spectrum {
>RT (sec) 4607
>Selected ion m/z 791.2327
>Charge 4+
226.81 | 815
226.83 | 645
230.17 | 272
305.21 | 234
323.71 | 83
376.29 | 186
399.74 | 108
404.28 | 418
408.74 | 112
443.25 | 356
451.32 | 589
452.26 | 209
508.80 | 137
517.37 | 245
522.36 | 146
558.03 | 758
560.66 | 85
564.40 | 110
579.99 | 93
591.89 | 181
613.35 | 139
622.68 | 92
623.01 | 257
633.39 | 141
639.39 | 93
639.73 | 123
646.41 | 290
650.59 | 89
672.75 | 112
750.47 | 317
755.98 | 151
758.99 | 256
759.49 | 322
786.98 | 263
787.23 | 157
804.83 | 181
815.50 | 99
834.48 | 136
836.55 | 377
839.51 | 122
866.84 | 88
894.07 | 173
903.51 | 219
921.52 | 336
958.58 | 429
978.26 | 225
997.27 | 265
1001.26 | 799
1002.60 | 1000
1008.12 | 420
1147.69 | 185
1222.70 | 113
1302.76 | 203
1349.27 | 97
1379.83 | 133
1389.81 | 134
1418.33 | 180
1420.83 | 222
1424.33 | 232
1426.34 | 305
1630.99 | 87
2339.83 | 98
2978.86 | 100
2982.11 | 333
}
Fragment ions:
305.21	cleaved tag
376.29	a1
404.28	b1
451.32	y1
517.37	b2
558.03	y7 3+
564.40	y2
591.89	y5 2+
639.39	y9 3+
639.73	y9 3+ 13C
646.41	b3
750.47	y4
786.98	precursor-NH3 4+
787.23	precursor-NH3 4+ 13C
804.83	b14 3+
834.48	b5
836.55	y7 2+
839.51	y15 3+
866.84	b16 3+
894.07	y8 2+
903.51	b6-H2O
921.52	b6
958.58	y9 2+
1008.12	y10 2+
1147.69	b8
1379.83	y17 2+
Proposed sequence: [TMTpro]-VLESTSLIVEDGK[TMTpro]K[TMTpro]GEIK[TMTpro] - near certain
Mods: a TMTpro tag on the N-terminus, a TMTpro tag on K13, a TMTpro tag on K14 and a TMTpro tag on K18
Monoisotopic mass: 3160.9065 Da
Backbone bonds with an ion: 13 of 17
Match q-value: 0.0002
Source protein: Putative pilus assembly transmembrane protein (PilQ, Q6MRH2)
Location: 345-362
Species: Bdellovibrio bacteriovorus
Stretches of unproven order: S4-T5, G12-K13, G15-E16

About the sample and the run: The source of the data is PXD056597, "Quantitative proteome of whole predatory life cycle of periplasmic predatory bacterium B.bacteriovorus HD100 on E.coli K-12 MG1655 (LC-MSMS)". Sample origin: Bdellovibrio bacteriovorus HD100. Digestion: trypsin. Spectra were acquired on Orbitrap Fusion Lumos.